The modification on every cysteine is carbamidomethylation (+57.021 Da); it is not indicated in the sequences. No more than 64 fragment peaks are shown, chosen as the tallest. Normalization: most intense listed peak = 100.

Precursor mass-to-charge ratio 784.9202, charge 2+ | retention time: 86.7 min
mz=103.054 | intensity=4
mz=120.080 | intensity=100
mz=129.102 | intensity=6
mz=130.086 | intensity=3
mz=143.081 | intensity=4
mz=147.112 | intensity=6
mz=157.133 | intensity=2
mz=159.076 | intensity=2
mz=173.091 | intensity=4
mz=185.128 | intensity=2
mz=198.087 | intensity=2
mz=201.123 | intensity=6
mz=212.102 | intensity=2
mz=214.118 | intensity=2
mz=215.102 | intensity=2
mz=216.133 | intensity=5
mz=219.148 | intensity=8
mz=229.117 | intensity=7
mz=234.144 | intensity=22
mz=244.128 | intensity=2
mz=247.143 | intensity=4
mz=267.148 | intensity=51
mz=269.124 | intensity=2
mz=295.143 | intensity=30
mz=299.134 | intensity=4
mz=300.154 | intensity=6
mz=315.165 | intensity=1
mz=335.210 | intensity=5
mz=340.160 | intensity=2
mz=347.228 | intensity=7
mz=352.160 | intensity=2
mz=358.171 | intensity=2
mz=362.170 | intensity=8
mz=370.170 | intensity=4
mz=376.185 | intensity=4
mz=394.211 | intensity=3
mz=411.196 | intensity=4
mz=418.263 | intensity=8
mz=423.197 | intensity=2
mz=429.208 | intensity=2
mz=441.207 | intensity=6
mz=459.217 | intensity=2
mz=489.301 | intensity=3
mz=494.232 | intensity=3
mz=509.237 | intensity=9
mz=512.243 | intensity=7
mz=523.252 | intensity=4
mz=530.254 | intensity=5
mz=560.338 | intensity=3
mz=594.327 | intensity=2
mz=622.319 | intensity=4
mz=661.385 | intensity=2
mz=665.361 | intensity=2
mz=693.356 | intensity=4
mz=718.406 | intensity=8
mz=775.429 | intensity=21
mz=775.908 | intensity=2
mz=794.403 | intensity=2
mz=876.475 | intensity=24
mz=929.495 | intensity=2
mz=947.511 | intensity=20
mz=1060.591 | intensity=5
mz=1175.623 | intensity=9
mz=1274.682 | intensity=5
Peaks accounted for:
120.08 immonium F
129.10 y1-18
130.09 y1-17
143.08 internal AA
147.11 y1
157.13 internal LA-28
159.08 internal TG
173.09 internal AT
185.13 internal LA
201.12 internal IS
214.12 internal AAA
215.10 internal VD
216.13 y2-18
219.15 internal FV-28
229.12 internal DL
234.14 y2
244.13 internal TAA
247.14 internal FV
267.15 a2
295.14 b2
300.15 internal DLA
315.17 internal TAAA
347.23 y3
362.17 internal FVD
394.21 b3
418.26 y4
489.30 y5
509.24 b4
560.34 y6
594.33 a5
622.32 b5
661.39 y7
665.36 a6
693.36 b6
718.41 y8
775.43 y9
775.91 parent-18^2
794.40 b7
876.48 y10
929.50 y11-18
947.51 y11
1060.59 y12
1175.62 y13
1274.68 y14
Sequence: FFVDLATGGTAAAISK
Conf.: 99%
Alternatives: -
PTMs: none; Formula: C72H113N17O22; Error: +0.8 ppm; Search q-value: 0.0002; Stretches of unproven order: none

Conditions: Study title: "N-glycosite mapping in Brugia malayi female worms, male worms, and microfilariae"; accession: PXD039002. Organism(s): Brugia malayi. Sample conditions: material: whole worms; time: adult female; treatment: PNGase F deglycosylation in 18O water; extract: total tryptic peptides (no enrichment). Proteolysis: trypsin. Spectra were recorded on Q Exactive using HCD fragmentation.